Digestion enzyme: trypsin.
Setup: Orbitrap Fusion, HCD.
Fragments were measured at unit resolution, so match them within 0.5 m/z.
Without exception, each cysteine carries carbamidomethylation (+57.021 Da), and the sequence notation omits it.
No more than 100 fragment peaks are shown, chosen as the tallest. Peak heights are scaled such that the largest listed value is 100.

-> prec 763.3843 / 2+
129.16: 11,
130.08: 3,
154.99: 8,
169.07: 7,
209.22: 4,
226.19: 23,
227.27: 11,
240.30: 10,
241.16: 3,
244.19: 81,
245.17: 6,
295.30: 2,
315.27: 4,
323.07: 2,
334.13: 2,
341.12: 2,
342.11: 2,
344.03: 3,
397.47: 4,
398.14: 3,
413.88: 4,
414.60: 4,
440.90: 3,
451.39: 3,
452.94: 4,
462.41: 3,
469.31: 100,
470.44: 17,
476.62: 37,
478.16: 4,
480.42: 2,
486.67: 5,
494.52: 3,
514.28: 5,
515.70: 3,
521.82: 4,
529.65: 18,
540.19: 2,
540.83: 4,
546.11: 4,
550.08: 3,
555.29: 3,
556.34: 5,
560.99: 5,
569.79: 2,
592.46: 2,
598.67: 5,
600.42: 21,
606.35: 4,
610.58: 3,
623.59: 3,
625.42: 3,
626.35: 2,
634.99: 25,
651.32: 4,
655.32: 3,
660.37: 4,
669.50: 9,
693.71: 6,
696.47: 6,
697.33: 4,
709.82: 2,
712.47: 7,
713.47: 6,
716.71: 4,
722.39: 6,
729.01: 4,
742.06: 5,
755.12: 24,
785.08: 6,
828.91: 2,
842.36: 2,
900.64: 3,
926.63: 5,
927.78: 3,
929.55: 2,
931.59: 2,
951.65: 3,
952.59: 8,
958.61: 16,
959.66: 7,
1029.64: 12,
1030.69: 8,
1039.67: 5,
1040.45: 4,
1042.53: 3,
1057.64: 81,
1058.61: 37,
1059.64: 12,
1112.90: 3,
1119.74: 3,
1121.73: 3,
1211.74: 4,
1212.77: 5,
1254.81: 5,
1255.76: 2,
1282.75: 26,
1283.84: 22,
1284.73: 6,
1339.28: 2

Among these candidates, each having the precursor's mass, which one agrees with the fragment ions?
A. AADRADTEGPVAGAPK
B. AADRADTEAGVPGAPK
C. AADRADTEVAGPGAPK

Candidate B. The counts of b and y ions that match are 12 for A, 18 for B and 16 for C.

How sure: confident
Matched peaks: 129.16 [y1-H2O], 226.19 [y2-H2O], 240.30 [b3-H2O], 244.19 [y2], 315.27 [y3], 469.31 [y5], 470.44 [y5 M+1], 529.65 [b11²⁺], 600.42 [b6], 625.42 [y7], 634.99 [y13²⁺], 696.47 [y8], 926.63 [y10], 927.78 [y10 M+1], 958.61 [b10], 959.66 [b10 M+1], 1029.64 [a11], 1039.67 [b11-H2O], 1057.64 [b11], 1058.61 [b11 M+1], 1211.74 [b13], 1282.75 [b14], 1283.84 [b14 M+1]